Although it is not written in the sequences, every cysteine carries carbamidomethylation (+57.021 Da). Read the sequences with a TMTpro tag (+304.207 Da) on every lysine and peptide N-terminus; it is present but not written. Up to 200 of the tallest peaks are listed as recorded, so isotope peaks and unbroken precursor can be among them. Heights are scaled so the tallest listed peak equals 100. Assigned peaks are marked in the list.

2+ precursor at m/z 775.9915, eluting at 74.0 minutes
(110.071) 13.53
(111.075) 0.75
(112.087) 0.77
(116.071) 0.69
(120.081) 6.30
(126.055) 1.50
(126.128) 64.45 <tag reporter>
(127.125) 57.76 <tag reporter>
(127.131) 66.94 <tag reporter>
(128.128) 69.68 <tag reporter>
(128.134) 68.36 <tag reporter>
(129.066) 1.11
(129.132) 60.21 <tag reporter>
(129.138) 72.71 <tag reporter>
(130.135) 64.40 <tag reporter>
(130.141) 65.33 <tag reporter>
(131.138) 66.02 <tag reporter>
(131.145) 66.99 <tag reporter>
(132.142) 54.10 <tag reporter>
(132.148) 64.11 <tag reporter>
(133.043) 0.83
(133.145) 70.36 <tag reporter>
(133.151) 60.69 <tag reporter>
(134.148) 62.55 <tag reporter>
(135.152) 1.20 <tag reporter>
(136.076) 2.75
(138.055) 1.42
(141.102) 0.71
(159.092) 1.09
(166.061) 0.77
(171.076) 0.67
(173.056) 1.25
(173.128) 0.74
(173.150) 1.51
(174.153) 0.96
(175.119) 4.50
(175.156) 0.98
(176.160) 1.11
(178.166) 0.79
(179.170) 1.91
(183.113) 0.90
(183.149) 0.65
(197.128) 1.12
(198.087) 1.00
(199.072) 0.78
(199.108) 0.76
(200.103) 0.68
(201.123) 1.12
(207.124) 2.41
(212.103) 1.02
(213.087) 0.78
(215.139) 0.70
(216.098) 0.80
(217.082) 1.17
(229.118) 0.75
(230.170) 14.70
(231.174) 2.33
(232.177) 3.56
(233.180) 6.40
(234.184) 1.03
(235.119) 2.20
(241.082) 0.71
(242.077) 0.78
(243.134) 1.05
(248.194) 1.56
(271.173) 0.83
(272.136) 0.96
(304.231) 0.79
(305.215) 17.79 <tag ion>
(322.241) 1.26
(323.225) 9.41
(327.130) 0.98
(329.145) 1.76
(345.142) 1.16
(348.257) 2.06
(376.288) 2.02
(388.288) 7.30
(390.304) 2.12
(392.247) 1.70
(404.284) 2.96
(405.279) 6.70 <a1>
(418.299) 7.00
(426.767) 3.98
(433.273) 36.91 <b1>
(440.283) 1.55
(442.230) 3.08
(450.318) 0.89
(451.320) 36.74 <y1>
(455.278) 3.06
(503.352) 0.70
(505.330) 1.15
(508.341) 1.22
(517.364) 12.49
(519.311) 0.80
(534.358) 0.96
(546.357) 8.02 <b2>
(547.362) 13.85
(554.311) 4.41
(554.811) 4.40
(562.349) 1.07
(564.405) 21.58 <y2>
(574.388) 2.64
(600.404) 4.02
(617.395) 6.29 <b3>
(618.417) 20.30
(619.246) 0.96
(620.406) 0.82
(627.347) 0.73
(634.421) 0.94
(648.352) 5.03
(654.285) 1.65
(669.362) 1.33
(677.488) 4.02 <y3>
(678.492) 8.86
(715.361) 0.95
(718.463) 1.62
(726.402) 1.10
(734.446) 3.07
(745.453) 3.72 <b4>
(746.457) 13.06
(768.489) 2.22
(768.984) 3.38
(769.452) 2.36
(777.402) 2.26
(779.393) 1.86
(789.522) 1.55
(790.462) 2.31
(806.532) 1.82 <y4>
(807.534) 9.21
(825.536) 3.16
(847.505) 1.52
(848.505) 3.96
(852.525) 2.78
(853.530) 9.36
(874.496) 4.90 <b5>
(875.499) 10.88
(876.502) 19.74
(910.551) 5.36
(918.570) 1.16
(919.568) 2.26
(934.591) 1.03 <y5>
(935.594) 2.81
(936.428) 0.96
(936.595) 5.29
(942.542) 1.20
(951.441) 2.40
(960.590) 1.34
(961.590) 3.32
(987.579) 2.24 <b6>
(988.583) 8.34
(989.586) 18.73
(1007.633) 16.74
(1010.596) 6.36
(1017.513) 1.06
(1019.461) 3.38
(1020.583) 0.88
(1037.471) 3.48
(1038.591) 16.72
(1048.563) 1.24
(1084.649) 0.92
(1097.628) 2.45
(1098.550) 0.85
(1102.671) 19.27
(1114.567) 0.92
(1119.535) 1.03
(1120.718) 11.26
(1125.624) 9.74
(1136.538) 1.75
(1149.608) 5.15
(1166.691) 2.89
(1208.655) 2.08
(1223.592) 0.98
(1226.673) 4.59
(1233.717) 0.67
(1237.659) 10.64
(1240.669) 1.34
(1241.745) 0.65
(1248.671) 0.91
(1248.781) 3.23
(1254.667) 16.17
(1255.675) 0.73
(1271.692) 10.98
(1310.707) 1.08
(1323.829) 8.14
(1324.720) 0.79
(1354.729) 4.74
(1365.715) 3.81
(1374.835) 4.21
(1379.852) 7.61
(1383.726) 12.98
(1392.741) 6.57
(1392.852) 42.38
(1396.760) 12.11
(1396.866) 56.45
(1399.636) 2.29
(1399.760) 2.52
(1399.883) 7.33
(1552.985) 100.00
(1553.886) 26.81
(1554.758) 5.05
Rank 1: QIAQEIIK
ID confidence: confident
Mods: only the fixed ones
Molecular formula: C58[13C]14H125N13[15N]4O19
Theoretical neutral mass: 1549.9689 Da
Backbone bonds with an ion: 7 of 7
Taxon: Rattus norvegicus

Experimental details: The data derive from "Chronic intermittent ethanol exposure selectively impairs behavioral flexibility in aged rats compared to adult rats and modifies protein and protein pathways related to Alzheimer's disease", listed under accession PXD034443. The sample is from Rattus norvegicus. Experimental condition: material: hippocampus; time: young adult (8 weeks old at start); tmt mix: ethanol gavage and water gavage rats; fraction: 5. Proteins were proteolysed with trypsin. The instrument was Q Exactive HF.